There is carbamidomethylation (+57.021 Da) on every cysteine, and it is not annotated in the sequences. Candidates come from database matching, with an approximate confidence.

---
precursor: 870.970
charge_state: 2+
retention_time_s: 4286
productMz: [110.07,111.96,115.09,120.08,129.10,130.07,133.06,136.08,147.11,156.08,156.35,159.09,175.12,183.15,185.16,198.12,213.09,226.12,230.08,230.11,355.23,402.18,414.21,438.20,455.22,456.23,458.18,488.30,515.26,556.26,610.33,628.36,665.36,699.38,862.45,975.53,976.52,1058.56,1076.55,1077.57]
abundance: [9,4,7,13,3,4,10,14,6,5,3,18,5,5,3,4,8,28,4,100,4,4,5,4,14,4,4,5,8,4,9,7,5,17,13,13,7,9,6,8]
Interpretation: IYHTIAYLTPLPQPN (prob. 99%)
Modifications: none | Formula: C83H125N19O22 | Calculated mass: 1739.9247 Da | Share of listed intensity explained: 68% | Protein match: Microsomal glutathione S-transferase 1 (MGST1, P10620) | Position in protein: 115-129 | Species: Homo sapiens
Matched peaks: 133.06 -> y1+ +N; 230.11 -> y2+ +P; 455.22 -> y4+ +PQ; 665.36 -> y6+ +PL; 414.21 -> b3+ +IYH; 515.26 -> b4+ +T; 699.38 -> b6+ +IA; 862.45 -> b7+ +Y; 975.53 -> b8+ +L; 213.09 -> y2-NH3+; 438.20 -> y4-NH3+; 610.33 -> b5-H2O+; 1058.56 -> b9-H2O+; 198.12 -> internal PQ-CO; 226.12 -> internal PQ; 402.18 -> internal YHT; 110.07 -> immonium H; 136.08 -> immonium Y

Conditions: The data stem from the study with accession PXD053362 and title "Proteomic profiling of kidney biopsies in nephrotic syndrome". Sample origin: Homo sapiens. Kidney biopsies from children and adults with idiopathic nephrotic syndrome, classified as minimal change disease or focal segmental glomerulosclerosis across three age groups, were laser-microdissected into glomeruli and tubulointerstitium and analysed by label-free proteomics. The aim was to find proteomic patterns related to histological pattern and age. Sample details: material: laser-microdissected kidney biopsy tissue (FFPE); clinical group: idiopathic nephrotic syndrome. The digest was prepared with trypsin. Spectra from Orbitrap Exploris 480, fragmentation method HCD.